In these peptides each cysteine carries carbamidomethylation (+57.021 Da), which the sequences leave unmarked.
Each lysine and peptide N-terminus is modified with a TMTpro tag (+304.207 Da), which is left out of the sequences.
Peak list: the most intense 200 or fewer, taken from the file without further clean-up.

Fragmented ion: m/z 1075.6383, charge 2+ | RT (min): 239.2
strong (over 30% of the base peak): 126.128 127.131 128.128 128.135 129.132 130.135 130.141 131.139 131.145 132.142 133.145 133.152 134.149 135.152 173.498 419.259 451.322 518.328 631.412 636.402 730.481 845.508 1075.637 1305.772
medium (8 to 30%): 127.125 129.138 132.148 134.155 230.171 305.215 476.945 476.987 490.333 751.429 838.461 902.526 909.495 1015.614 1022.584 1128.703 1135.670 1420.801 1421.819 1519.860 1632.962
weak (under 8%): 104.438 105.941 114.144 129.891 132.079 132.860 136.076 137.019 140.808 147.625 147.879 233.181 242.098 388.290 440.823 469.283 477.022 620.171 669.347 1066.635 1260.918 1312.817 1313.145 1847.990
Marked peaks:
| m/z | ion |
|---|---|
| 126.128 | reporter ion |
| 127.125 | reporter ion |
| 127.131 | reporter ion |
| 128.128 | reporter ion |
| 128.135 | reporter ion |
| 129.132 | reporter ion |
| 129.138 | reporter ion |
| 130.135 | reporter ion |
| 130.141 | reporter ion |
| 131.139 | reporter ion |
| 131.145 | reporter ion |
| 132.142 | reporter ion |
| 132.148 | reporter ion |
| 133.145 | reporter ion |
| 133.152 | reporter ion |
| 134.149 | reporter ion |
| 134.155 | reporter ion |
| 135.152 | reporter ion |
| 305.215 | cleaved tag |
| 419.259 | b1 |
| 451.322 | y1 |
| 490.333 | a2 |
| 518.328 | b2 |
| 631.412 | b3 |
| 636.402 | y3 |
| 730.481 | b4 |
| 751.429 | y4 |
| 838.461 | y5 |
| 845.508 | b5 |
| 902.526 | b6 |
| 909.495 | y6 |
| 1015.614 | b7 |
| 1022.584 | y7 |
| 1066.635 | parent-H2O++ |
| 1075.637 | parent++ |
| 1128.703 | b8 |
| 1135.670 | y8 |
| 1305.772 | y10 |
| 1312.817 | b10 |
| 1420.801 | y11 |
| 1519.860 | y12 |
| 1632.962 | y13 |
ID: NVIVN[Deamidated]GLILASDGQK
Estimated confidence: firm, 99%
Formula: C83[13C]14H166N20[15N]4O29; Error: +0.8 ppm; Matched intensity: 85%; Bond coverage: 13 of 14; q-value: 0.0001; Source protein: Isoleucine--tRNA ligase, cytoplasmic (Iars1, Q8BU30); Measured neutral mass: 2149.262 Da

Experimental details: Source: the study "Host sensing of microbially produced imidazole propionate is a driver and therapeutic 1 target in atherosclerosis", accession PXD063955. The sample is from Mus musculus. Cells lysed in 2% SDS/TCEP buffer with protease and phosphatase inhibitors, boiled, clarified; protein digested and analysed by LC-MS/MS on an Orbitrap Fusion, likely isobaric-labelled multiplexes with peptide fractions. Protein cleavage by trypsin. The instrument in this experiment was Orbitrap Fusion; ions were fragmented by HCD.